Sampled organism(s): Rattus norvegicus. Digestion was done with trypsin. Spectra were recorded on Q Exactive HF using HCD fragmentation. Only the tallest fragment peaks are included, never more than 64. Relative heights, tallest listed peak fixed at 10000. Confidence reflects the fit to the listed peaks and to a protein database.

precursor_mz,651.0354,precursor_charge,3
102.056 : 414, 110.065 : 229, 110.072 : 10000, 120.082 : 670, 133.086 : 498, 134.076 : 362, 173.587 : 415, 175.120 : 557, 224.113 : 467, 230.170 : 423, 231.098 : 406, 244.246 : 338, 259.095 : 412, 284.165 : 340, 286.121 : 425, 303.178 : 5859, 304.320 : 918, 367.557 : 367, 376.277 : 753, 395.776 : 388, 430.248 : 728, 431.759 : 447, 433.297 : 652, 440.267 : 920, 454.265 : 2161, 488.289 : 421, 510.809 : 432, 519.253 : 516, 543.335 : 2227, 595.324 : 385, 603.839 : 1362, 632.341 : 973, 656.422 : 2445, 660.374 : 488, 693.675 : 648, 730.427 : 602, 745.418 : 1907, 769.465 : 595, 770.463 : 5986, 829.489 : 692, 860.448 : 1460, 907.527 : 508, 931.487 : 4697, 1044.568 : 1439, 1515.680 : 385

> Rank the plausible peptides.
(tmt)-AEIINHLADLLTDQR, very strong

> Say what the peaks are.
175.120 = y1 | 303.178 = y2 | 519.253 = y4 | 632.341 = y5 | 745.418 = y6 | 860.448 = y7 | 931.487 = y8 | 1044.568 = y9 | 430.248 = b2 | 543.335 = b3 | 656.422 = b4 | 770.463 = b5 | 907.527 = b6 | 454.265 = b6(2+) | 510.809 = b7(2+) | 603.839 = b9(2+) | 660.374 = b10(2+) | 595.324 = b9-NH3(2+) | 102.056 = Imm-E | 110.072 = Imm-H | 230.170 = intact tag

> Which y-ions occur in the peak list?
y1, y2, y4, y5, y6, y7, y8 and y9.

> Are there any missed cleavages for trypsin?
It has none.